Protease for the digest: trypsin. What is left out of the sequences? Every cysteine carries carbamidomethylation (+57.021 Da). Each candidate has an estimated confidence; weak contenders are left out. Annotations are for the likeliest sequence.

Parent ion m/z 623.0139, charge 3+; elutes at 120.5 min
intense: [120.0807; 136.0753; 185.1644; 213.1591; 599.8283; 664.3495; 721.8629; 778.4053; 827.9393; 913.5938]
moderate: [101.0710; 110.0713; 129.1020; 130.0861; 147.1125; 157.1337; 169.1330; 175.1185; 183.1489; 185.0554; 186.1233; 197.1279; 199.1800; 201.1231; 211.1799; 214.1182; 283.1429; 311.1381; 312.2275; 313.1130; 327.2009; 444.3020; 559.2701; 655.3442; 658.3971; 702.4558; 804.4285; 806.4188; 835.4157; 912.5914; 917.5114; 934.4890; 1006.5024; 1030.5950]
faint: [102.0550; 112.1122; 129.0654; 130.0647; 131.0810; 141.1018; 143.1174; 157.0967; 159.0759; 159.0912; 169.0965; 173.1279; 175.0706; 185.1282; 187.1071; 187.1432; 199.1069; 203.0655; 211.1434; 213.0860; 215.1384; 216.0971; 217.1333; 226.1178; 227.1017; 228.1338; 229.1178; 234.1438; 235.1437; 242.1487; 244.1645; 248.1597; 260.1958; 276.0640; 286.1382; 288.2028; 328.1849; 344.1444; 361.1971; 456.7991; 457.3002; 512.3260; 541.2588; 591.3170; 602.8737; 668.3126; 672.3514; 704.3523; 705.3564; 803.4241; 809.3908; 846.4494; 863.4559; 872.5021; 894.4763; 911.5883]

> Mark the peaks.
102.0550 → immonium E
175.1185 → y1
185.1644 → a2
213.1591 → b2
228.1338 → AGV internal
312.2275 → b3
328.1849 → VLD internal
444.3020 → y3
541.2588 → PTAGVD internal
591.3170 → y11-NH3 2+
599.8283 → y11 2+
655.3442 → y12-H2O 2+
658.3971 → y5
664.3495 → y12 2+
721.8629 → y13 2+
778.4053 → y14 2+
827.9393 → y15 2+

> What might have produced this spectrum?
  VLVLDEPTAGVDVDLRR (confidence 0.99)